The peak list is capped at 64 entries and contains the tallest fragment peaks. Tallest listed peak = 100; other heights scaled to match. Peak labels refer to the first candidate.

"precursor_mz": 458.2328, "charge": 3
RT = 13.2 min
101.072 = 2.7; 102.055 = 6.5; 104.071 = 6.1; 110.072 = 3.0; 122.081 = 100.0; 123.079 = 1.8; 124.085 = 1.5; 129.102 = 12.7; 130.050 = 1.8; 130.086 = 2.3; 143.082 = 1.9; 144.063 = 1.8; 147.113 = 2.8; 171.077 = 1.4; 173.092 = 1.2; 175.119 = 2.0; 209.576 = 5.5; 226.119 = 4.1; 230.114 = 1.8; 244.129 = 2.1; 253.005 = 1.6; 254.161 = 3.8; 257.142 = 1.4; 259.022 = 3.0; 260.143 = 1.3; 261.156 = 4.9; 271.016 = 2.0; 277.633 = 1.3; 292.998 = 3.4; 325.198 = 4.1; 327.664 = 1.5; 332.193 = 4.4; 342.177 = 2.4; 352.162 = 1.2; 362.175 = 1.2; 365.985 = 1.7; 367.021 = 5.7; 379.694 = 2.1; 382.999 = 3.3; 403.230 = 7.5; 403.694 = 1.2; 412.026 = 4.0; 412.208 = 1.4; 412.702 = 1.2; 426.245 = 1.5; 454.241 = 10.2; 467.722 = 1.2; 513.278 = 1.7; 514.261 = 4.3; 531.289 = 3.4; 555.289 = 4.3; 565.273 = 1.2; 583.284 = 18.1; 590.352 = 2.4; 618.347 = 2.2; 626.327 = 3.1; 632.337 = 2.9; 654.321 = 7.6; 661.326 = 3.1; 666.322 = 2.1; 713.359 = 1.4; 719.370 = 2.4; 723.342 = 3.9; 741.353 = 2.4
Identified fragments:
- y1, 147.113
- y2, 261.156
- y3, 332.193
- y4, 403.230
- y5, 531.289
- y6, 632.337
- y7, 719.370
- b2, 254.161
- b3, 325.198
- b4, 454.241
- b5, 583.284
- b6, 654.321
- b6²⁺, 327.664
- b7, 741.353
- y1-H2O, 129.102
- y1-NH3, 130.086
- y2-NH3, 244.129
- y5-NH3, 514.261
- b5-H2O, 565.273
- b7-H2O, 723.342
- b7-H2O²⁺, 362.175
- b8-H2O²⁺, 412.702
- a4, 426.245
- a5, 555.289
- a6, 626.327
- a7, 713.359
- imm(Q), 101.072
- imm(E), 102.055
Top hit: RPAEEASTQAANK - 0.99
Elemental formula: C55H93N19O22 | Precursor mass error: +1.7 ppm | Share of listed intensity explained: 40% | Backbone bonds with an ion: 11 of 12 | Neutral mass: 1371.677 Da | Order not shown by the fragments: R1-P2

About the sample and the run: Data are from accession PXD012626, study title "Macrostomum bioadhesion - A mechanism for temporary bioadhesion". Species of origin: Macrostomum lignano. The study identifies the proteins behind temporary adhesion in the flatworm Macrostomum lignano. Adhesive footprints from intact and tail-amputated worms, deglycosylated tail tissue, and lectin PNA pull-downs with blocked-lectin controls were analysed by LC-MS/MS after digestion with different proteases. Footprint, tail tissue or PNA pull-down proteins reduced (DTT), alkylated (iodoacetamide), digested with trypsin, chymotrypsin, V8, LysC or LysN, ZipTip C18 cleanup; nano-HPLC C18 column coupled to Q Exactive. Sample conditions: strain: DV1. Proteolysis was carried out with trypsin. Instrument: Q Exactive (fragmentation by HCD).